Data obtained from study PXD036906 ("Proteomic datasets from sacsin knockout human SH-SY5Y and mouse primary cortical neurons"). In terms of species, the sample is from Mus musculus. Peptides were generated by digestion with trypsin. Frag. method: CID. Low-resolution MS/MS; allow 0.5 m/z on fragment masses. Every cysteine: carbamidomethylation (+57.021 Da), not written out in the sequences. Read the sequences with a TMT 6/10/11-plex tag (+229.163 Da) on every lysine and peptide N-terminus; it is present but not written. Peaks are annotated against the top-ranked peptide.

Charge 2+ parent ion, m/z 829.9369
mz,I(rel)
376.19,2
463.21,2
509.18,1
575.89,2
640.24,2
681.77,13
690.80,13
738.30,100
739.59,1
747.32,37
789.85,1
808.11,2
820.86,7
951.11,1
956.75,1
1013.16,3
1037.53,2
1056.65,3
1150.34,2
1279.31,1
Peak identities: 808.11 = b5; 1037.53 = b7 +TQ; 1150.34 = b8 +I; 690.80 = b10++ +ET; 820.86 = precursor-H2O++
Sequences that fit:
- FCTGLTQIETLF (confidence 90%)
Theoretical neutral mass: 1657.8588 Da
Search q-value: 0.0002
Source protein: Creatine kinase B-type (Ckb, Q04447)
Location: 253-264
Cleavage: one end was not made by the enzyme
Order not fixed by the main ion series: F1-L5, T6-Q7, E9-T10, L11-F12